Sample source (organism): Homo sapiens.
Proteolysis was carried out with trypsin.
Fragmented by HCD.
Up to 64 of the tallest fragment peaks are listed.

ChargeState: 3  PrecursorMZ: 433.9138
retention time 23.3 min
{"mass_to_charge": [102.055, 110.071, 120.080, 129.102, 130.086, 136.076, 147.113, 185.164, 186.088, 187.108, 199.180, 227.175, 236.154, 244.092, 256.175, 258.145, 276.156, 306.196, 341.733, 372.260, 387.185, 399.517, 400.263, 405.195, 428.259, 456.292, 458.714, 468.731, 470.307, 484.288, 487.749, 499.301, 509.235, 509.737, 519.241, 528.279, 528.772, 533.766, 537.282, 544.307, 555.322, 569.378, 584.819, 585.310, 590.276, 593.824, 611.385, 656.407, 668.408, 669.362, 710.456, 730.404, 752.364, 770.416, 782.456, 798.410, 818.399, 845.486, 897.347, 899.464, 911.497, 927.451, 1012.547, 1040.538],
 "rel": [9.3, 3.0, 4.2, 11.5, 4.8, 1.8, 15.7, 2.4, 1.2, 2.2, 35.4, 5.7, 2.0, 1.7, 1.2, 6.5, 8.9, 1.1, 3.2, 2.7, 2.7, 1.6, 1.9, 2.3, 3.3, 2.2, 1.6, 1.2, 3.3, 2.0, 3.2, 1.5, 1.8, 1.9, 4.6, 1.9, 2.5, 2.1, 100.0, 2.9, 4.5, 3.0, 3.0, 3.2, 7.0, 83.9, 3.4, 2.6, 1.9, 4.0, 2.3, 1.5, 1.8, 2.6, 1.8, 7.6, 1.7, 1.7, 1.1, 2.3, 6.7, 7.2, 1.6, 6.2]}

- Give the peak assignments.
  - imm E, 102.055
- y1-H2O, 129.102
- y1-NH3, 130.086
- y1, 147.113
- int. AN, 186.088
- a2, 199.180
- b2, 227.175
- int. NE, 244.092
- int. VR, 256.175
- y2-H2O, 258.145
- y2, 276.156
- b5^2, 306.196
- y3-H2O, 387.185
- y3, 405.195
- int. VREV, 484.288
- y8^2, 487.749
- y4, 519.241
- y9-H2O^2, 528.279
- y9-NH3^2, 528.772
- y9^2, 537.282
- y10-H2O^2, 584.819
- y10-NH3^2, 585.310
- y5, 590.276
- y10^2, 593.824
- b5, 611.385
- b6, 710.456

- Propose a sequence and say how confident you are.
  LIVREVANEEK (99%)

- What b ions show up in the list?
  b2, b5 and b6.

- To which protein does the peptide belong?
  Rho guanine nucleotide exchange factor 18 (ARHGEF18, Q6ZSZ5), residues 739 to 749.